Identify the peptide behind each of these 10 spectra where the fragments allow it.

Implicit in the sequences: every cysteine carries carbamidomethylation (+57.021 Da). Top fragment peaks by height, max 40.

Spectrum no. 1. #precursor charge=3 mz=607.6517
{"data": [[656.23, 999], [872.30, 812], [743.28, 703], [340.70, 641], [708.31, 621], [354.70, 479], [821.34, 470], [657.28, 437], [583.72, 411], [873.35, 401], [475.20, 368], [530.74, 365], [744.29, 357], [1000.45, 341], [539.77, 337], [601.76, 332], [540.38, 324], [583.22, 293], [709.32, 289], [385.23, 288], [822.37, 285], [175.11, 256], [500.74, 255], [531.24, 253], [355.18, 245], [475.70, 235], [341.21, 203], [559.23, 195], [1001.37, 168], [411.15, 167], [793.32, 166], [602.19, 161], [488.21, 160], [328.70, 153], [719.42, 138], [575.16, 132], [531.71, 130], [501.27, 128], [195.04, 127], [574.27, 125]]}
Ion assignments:
y1 +R	175.11
y4 +SPE	488.21
y5 +A	559.23
y6 +P	656.23
y7 +S	743.28
y8 +Q(+0.98)	872.30
y9 +K	1000.45
y9^2	500.74
b3 +IRD	385.23
b5 +WH	708.31
b5^2	354.70
b6 +L	821.34
b6^2	411.15
b7^2 +K	475.20
b8^2 +Q(+0.98)	539.77
b9^2 +S	583.72
b8-H2O^2	530.74
b9-H2O^2	574.27
precursor-H2O^3	601.76
y6 iso1	657.28
b5 iso1	709.32
y7 iso1	744.29
b6 iso1	822.37
y8 iso1	873.35
y9 iso1	1001.37
Interpretation: IRDWHLKQ(+0.98)SPASPER
Reliability: 98%
Calculated monoisotopic mass: 1819.9329 Da; Cleavages seen: 9 of 14; Source protein: Keratin, type I cytoskeletal 13 (KRT13, P13646); Neutral mass: 1819.933 Da

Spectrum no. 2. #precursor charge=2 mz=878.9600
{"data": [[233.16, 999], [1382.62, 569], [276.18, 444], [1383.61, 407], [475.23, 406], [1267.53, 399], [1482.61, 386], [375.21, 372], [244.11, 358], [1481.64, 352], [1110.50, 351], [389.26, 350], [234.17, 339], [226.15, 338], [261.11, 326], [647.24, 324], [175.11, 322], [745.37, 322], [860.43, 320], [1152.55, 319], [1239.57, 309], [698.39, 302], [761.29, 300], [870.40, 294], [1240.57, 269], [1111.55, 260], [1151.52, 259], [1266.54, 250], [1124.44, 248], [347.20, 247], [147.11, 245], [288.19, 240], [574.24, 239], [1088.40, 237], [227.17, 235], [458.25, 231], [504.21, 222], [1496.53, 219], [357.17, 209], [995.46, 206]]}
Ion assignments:
y1 +R	175.11
y2 +L	288.19
y3 +T	389.26
y4 +D	504.21
y6 +LK	745.37
y7 +D	860.43
y9 +SY	1110.50
y10 +E	1239.57
y11 +E(+14.02)	1382.62
y12 +V	1481.64
b2 +FK	276.18
b3 +V	375.21
b5 +E(+14.02)E	647.24
b3-H2O	357.17
b8-NH3	995.46
a3	347.20
y9 iso1	1111.55
y10 iso1	1240.57
y11 iso1	1383.61
y12 iso1	1482.61
Interpretation: FKVE(+14.02)ESYDLKDTLR
Reliability: 80%
Could also be: FKVEE(+14.02)SYDLKDTLR 10%
Source protein: Serpin B3 (SERPINB3, P29508); Neutral mass: 1755.905 Da

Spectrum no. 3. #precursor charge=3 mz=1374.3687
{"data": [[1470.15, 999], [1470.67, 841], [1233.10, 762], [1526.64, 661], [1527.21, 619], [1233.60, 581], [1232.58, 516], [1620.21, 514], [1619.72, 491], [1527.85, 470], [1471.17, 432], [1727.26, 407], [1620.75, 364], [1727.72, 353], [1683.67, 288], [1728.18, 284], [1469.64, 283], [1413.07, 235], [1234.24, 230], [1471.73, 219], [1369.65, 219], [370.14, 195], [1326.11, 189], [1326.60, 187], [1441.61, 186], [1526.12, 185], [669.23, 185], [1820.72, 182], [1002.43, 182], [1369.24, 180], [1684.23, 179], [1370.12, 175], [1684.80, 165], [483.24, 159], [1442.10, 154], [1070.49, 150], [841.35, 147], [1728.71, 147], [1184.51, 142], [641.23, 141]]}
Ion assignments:
y10	1002.43
y12 +E(+14.02)S	1232.58
y17^2	841.35
y23^2	1184.51
y24^2 +P	1233.10
y25^2 +W	1326.11
y26^2 +S	1369.65
y27^2 +S	1413.07
y28^2 +G	1441.61
y29^2 +G	1470.15
y30^2 +L	1526.64
y31^2 +W	1619.72
y32^2 +Q	1683.67
y33^2 +S	1727.26
b4	483.24
b5 +W	669.23
b8 +SQW	1070.49
Interpretation: LPEE(+14.02)WSQWLGGSSWPGYVRPLPPAAIE(+14.02)SPAVAAPAYSR
Reliability: 15%
Could also be: LPE(+14.02)EWSQWLGGSSWPGYVRPLPPAAIE(+14.02)SPAVAAPAYSR 15%; another sequence or form 70%
Neutral mass: 4120.084 Da

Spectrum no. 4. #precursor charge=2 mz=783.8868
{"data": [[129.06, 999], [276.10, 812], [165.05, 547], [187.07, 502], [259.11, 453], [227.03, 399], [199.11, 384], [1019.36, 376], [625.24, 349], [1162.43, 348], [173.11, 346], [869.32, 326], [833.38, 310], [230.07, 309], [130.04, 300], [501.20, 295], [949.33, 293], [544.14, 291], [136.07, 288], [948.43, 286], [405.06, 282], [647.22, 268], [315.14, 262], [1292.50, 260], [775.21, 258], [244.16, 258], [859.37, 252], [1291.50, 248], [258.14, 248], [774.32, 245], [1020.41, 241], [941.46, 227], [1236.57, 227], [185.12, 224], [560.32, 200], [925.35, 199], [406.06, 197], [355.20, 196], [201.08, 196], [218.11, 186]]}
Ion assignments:
y2 +AK	218.11
y5 +QTL	560.32
y6 +S	647.22
y8 +SV	833.38
y9 +D	948.43
y10 +A	1019.36
y11 +E(+14.02)	1162.43
y12 +E	1291.50
b2 +FQ	276.10
b3 +E	405.06
b11	1236.57
y1-H2O	129.06
y2-NH3	201.08
y10-H2O^2	501.20
b2-H2O	258.14
b2-NH3	259.11
y10 iso1	1020.41
Interpretation: FQEE(+14.02)ADSVSQTLAK
Reliability: 90%
Calculated monoisotopic mass: 1565.7573 Da; Cleavages seen: 9 of 13; Source protein: Envoplakin (EVPL, Q92817); Neutral mass: 1565.759 Da

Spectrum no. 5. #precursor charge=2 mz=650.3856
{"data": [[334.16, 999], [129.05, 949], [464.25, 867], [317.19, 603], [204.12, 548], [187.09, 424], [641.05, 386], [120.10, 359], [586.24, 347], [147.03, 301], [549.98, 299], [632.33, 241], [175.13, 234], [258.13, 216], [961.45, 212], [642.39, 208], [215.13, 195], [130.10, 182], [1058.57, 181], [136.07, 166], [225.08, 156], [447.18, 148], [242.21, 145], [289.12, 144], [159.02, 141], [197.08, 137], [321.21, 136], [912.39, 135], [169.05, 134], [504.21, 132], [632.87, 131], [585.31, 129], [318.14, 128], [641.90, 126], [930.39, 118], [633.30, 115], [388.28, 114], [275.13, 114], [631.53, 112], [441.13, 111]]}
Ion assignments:
y1 +K	147.03
y2 +Q	275.13
y3 +L	388.28
y8	930.39
y9 +Q	1058.57
y10^2 +L	586.24
b2 +KL	242.21
b4 +QA	441.13
b8	912.39
y1-H2O	129.05
y2-NH3	258.13
b2-NH3	225.08
b6^2 or y5-H2O^2	321.21
precursor-H2O^2	641.05
Interpretation: KLQATVQE(+14.02)LQK
Reliability: 85%
Could also be: another sequence or form 15%
Calculated monoisotopic mass: 1298.7558 Da; Cleavages seen: 7 of 10; Source protein: Coronin-1A (CORO1A, P31146); Neutral mass: 1298.757 Da

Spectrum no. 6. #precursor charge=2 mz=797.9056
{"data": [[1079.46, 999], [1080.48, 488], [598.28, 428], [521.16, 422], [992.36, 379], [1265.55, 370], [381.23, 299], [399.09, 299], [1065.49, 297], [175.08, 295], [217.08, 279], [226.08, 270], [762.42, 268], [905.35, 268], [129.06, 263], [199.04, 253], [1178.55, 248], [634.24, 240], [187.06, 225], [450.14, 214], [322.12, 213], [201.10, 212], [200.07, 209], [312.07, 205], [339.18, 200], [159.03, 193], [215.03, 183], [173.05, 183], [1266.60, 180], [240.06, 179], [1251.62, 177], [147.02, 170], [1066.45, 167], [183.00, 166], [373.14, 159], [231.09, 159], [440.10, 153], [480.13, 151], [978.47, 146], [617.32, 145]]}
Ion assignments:
y1 +R	175.08
y2 +F	322.12
y3 +Q	450.14
y4 +A	521.16
y5 +L	634.24
y6 +Q	762.42
y7 +E(+14.02)	905.35
y8 +S	992.36
y9 +S	1079.46
y10 +V	1178.55
y11 +S	1265.55
b2 +ES	217.08
y5-NH3	617.32
b2-H2O	199.04
b3-H2O	312.07
b4-H2O	399.09
y9 iso1	1080.48
y11 iso1	1266.60
Interpretation: ESISVSSE(+14.02)QLAQFR
Reliability: 90%
Calculated monoisotopic mass: 1593.7999 Da; Cleavages seen: 12 of 13; Source protein: Carbonic anhydrase 1 (CA1, P00915); Neutral mass: 1593.797 Da

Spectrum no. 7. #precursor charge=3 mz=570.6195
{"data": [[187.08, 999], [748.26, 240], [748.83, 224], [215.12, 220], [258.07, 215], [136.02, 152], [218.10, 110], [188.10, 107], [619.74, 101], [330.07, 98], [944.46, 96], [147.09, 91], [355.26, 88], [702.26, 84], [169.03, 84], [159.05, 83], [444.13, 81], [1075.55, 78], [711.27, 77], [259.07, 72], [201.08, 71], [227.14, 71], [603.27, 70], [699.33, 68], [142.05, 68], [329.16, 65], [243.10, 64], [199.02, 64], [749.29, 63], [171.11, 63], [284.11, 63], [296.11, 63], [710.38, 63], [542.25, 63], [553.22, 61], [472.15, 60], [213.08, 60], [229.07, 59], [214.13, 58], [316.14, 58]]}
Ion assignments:
y1 +K	147.09
y2 +A	218.10
y5 +E(+14.02)LE	603.27
y6 +V	702.26
y8 +NK	944.46
y9 +M	1075.55
y10^2 +Y	619.74
y13^2 +DAA	748.83
b2 +DV	215.12
b3 +D	330.07
b5 +AA	472.15
y3-H2O	329.16
a2	187.08
a5	444.13
immonium Y	136.02
Interpretation: DVDAAYMNKVE(+14.02)LEAK
Reliability: 60%
Could also be: DVDAAYMNKVELE(+14.02)AK 25%; another sequence or form 15%
Neutral mass: 1708.837 Da

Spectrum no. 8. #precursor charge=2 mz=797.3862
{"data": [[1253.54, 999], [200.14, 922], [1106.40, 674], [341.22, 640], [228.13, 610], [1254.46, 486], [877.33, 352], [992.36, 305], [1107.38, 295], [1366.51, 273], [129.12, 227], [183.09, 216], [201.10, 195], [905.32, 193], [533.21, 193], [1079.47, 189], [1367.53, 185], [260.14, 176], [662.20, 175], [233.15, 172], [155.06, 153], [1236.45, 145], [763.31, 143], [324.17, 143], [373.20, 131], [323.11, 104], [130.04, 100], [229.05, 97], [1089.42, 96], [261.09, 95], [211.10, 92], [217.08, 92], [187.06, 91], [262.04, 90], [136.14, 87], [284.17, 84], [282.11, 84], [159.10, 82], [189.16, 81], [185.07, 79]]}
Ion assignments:
y1 +R(+14.02)	189.16
y2 +A	260.14
y3 +L	373.20
y4 +C	533.21
y5 +E	662.20
y6 +T	763.31
y7 +N	877.33
y8 +D	992.36
y9 +N	1106.40
y10 +F	1253.54
y11 +L	1366.51
b2 +NL	228.13
b3 +L	341.22
y9-NH3	1089.42
y10-NH3	1236.45
b2-NH3	211.10
b3-H2O	323.11
b3-NH3	324.17
a2	200.14
y9 iso1	1107.38
y10 iso1	1254.46
y11 iso1	1367.53
Interpretation: NLLFNDNTECLAR(+14.02)
Reliability: 90%
Calculated monoisotopic mass: 1592.7617 Da; Cleavages seen: 11 of 12; Source protein: Lactotransferrin (LTF, P02788); Neutral mass: 1592.758 Da

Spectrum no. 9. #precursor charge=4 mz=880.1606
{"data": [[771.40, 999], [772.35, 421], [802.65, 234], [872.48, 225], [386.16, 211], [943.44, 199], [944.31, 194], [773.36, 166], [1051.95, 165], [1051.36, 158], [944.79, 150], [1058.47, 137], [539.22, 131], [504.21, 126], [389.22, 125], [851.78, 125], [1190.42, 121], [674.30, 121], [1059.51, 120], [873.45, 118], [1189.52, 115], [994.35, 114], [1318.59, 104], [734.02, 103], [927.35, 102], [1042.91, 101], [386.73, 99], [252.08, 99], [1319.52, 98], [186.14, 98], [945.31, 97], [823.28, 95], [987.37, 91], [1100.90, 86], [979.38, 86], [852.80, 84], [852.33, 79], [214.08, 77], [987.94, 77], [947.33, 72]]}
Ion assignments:
y3 +LTR	389.22
y4 +D	504.21
y6 +GI	674.30
y7 +P	771.40
y8 +T	872.48
y9 +A	943.44
y10 +D	1058.47
y11 +M	1189.52
y12 +E	1318.59
b2 +NH	252.08
b14^2	851.78
b16^2 +GQ	944.79
b17^2 +V	994.35
b18^2 +N	1051.36
b19^2 +V	1100.90
b19^3	734.02
y7 iso1	772.35
y8 iso1	873.45
y12 iso1	1319.52
Interpretation: NHEEEMKEFSN(+0.98)QVVGQVNVEMDATPGIDLTR
Reliability: 60%
Could also be: NHEEEMKEFSNQ(+0.98)VVGQVNVEMDATPGIDLTR 20%; another sequence or form 20%
Neutral mass: 3516.613 Da

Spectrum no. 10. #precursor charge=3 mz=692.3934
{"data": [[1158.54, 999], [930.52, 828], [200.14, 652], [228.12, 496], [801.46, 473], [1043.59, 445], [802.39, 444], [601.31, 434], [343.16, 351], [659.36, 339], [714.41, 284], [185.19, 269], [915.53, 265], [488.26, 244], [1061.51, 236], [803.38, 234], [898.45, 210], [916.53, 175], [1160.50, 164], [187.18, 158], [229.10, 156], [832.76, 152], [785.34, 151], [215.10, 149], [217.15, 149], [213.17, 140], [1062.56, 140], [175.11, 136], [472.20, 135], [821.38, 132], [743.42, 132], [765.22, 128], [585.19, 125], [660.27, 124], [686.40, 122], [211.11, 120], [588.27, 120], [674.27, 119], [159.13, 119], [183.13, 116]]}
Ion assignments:
y6	588.27
y7 +A	659.36
y8 +E(+14.02)	802.39
y9 +L	915.53
b2 +VL	213.17
b7	785.34
b8 +L	898.45
b9 +Y	1061.51
b10 +V	1160.50
y2-H2O	200.14
a2	185.19
precursor-H2O^3	686.40
y7 iso1	660.27
y8 iso1	803.38
y9 iso1	916.53
b9 iso1	1062.56
Interpretation: VLDSEKLLYVLE(+14.02)ADAAIAK
Reliability: 40%
Could also be: another sequence or form 60%
Neutral mass: 2074.158 Da

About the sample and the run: The sample comes from Homo sapiens. Digestion of the proteins employed trypsin. MS2 resolution: low (0.5 m/z tolerance).